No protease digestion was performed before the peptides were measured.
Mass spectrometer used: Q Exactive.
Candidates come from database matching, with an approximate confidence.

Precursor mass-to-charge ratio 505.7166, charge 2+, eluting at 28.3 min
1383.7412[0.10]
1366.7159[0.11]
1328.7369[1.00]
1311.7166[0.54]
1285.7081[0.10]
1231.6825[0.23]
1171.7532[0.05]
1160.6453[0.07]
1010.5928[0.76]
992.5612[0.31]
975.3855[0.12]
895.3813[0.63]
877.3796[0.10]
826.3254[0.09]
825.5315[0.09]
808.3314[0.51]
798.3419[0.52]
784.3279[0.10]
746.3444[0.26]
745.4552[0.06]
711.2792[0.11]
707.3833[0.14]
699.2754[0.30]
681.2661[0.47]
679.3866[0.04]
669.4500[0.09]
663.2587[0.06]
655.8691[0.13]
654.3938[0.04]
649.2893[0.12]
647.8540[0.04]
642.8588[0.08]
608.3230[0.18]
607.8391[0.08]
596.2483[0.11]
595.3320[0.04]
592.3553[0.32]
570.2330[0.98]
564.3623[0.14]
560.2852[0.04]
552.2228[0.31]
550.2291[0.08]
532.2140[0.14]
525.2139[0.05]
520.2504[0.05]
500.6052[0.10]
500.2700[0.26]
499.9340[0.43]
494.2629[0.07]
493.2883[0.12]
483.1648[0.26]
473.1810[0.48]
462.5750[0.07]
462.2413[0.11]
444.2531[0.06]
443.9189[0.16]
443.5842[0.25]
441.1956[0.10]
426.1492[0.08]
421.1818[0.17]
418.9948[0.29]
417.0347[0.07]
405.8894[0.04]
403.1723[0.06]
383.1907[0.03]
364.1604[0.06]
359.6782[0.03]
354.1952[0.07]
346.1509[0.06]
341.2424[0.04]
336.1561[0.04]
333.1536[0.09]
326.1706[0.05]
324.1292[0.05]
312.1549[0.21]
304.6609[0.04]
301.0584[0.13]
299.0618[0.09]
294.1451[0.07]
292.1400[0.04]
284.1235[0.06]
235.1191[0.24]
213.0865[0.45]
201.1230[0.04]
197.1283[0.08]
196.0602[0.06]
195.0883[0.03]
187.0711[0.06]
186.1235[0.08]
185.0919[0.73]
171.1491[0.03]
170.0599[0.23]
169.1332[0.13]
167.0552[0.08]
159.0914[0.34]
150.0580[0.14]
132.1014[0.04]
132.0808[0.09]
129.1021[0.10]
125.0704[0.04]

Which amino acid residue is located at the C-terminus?
Methionine, M.

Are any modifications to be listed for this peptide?
No, none to report.

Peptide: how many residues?
The peptide is 9 residues long.

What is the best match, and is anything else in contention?
DPVEPHGEM
Match probability: 0.99

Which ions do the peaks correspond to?
| m/z | ion |
|---|---|
| 150.0580 | y1 |
| 185.0919 | a2 |
| 213.0865 | b2 |
| 292.1400 | int. PHG |
| 294.1451 | b3-H2O |
| 312.1549 | b3 |
| 324.1292 | int. HGE |
| 326.1706 | int. PVE |
| 346.1509 | int. EPH-H2O |
| 364.1604 | int. EPH |
| 421.1818 | int. EPHG |
| 441.1956 | b4 |
| 473.1810 | y4 |
| 552.2228 | y5-H2O |
| 560.2852 | int. PVEPH |
| 570.2330 | y5 |
| 681.2661 | y6-H2O |
| 699.2754 | y6 |
| 798.3419 | y7 |
| 877.3796 | y8-H2O |

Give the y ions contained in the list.
y1, y4, y5, y6 and y7.